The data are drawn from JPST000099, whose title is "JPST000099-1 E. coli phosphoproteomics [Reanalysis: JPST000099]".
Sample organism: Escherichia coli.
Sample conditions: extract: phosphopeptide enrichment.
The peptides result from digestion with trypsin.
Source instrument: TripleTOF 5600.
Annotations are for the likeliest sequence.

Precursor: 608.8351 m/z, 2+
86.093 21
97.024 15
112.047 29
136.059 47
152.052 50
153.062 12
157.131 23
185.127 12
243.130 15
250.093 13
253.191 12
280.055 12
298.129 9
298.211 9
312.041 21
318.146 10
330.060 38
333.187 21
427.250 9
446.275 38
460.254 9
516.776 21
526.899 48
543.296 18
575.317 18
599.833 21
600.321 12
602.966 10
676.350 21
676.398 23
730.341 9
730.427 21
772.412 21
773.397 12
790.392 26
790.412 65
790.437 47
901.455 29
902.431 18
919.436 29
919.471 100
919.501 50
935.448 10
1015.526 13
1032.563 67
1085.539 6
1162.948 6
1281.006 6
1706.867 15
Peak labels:
y3+: 333.187
y4+: 446.275
y5+: 575.317
y6+: 676.350
y7+: 790.412
y8+: 919.436
y9++: 516.776
b2+: 185.127
b3+: 298.211
b4+: 427.250
y8-H2O+: 901.455
y8-NH3+: 902.431
a2+: 157.131
p-H2O++: 599.833
p-NH3++: 600.321
Suggested sequence: ALLENTELSAR
P(correct): 99%
Formula: C51H89N15O19 | Explained intensity: 30% | Bond coverage: 7 of 10 | Protein: ATP-dependent protease subunit HslV (hslV, P0A7C0) | Organism: Escherichia coli | Observed mass: 1215.656 Da